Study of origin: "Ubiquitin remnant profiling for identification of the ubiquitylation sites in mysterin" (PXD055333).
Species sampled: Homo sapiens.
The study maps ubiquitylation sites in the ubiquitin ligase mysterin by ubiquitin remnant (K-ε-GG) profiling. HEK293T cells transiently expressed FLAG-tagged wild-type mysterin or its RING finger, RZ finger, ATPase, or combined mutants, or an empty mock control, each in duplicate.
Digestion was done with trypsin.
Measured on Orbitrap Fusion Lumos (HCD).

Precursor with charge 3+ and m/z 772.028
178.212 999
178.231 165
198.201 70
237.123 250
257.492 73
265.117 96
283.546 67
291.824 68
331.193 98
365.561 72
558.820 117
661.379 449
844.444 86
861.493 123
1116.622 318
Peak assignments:
m/z 661.379: y4
m/z 331.193: y4++
m/z 861.493: y6 +SL
m/z 1116.622: y9 +PSA
m/z 558.820: y9++
m/z 265.117: b2 +TY
m/z 237.123: a2
Leading candidate: TYGTWWDQC(cam)PSASLPFK(gg)R
Certainty: 60%
Other candidates: -
Neutral mass: 2313.062 Da